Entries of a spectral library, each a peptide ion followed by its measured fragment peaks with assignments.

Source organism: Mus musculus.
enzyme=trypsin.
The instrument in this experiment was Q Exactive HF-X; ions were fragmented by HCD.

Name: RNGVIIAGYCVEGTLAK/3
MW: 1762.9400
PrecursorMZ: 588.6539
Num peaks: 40
129.102 50 y1-H2O
130.086 12 y1-NH3
136.076 100 immonium Y
147.113 20 y1
175.119 21
199.181 14 II-CO internal
200.141 6 y2-H2O
201.123 9 y2-NH3
218.150 8 y2
219.149 12
227.176 7 II internal
242.150 17 IAG internal
427.240 13 b4
487.299 11
489.235 6
489.303 13 y5
512.330 12 a5
540.326 50 b5
541.336 13
558.336 25
618.347 16 y6
625.428 10
629.376 17
653.410 27 b6
666.306 6
709.363 10
717.413 15 y7
724.448 10 b7
781.469 27 b8
792.436 7
810.445 5
811.403 5
820.423 22 y8
822.440 11
935.531 15
951.440 5
974.456 10
983.492 5 y9
1040.510 12 y10
1111.546 7 y11
Assignment confidence: confident

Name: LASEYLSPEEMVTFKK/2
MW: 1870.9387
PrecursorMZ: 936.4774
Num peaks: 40
129.102 29 y1-H2O
136.076 28 immonium Y
147.113 9 y1
157.134 16 a2
175.119 12
185.129 31 b2
217.082 28 SE internal
254.150 13 b3-H2O
270.109 12 ASE-H2O internal
272.160 19 b3
277.154 12 YL internal
288.119 11 ASE internal
303.172 7
356.145 8 PEE internal
362.135 9 SEY-H2O internal
380.145 39 SEY internal
383.192 21 b4-H2O
401.203 18 b4
422.277 10 y3
423.187 7
451.180 14 ASEY internal
475.218 13
493.229 14 SEYL internal
519.247 12
523.324 30 y4
536.271 23 a5
546.255 20 b5-H2O
564.266 23 b5
622.393 10 y5
633.284 9
673.281 8
753.438 9 y6
882.480 8 y7
899.097 9
907.760 10
1108.570 99 y9
1195.602 100 y10
1308.686 43 y11
1471.749 21 y12
1688.828 7
Assignment confidence: confident